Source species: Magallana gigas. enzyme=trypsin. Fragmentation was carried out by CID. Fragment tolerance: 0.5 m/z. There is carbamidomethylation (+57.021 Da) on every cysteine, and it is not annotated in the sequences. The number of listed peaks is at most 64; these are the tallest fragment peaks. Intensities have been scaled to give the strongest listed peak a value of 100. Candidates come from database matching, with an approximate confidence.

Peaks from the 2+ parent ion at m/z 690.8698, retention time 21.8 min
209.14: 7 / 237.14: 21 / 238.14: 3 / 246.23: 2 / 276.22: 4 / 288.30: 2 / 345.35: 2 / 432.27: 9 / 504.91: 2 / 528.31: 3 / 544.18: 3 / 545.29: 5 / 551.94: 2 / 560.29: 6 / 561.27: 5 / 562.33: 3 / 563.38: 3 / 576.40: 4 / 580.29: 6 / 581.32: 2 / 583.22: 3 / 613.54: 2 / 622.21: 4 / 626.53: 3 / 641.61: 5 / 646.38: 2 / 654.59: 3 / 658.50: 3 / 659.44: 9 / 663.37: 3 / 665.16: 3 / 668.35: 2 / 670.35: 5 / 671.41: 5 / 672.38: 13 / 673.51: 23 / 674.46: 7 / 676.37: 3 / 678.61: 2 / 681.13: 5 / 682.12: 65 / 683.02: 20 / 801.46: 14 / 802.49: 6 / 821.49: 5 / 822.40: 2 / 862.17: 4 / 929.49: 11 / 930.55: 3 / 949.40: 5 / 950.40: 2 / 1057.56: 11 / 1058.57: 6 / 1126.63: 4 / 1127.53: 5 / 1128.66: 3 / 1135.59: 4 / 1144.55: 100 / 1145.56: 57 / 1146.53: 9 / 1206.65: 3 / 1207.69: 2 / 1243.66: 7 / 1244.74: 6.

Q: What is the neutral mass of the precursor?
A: Mass (neutral) 1379.725 Da, computed as (m/z − 1.00728) × 2.

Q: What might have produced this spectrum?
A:
1) HVSQQLQQSVAR - 0.99

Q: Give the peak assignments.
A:
* 1144.55 = y10
* 682.12 = parent-H2O++
* 1145.56 = y10 M+1
* 237.14 = b2
* 801.46 = y7
* 929.49 = y8
* 1057.56 = y9
* 432.27 = y4
* 209.14 = a2
* 1243.66 = y11
* 580.29 = b5
* 1058.57 = y9 M+1
* 560.29 = y5
* 1244.74 = y11 M+1
* 802.49 = y7 M+1
* 671.41 = y6-NH3
* 821.49 = b7
* 949.40 = b8
* 1127.53 = y10-NH3
* 670.35 = y6-H2O
* 1126.63 = y10-H2O
* 1135.59 = b10
* 930.55 = y8 M+1
* 1206.65 = b11
* 1128.66 = y10-NH3 M+1
* 676.37 = b6-NH3
* 822.40 = b7 M+1
* 581.32 = b5 M+1
* 345.35 = y3
* 950.40 = b8 M+1
* 1207.69 = b11 M+1
* 246.23 = y2

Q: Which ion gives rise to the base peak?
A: Peak m/z 1144.55 -> y10: the last 10 residues (SQQLQQSVAR), charge 1+.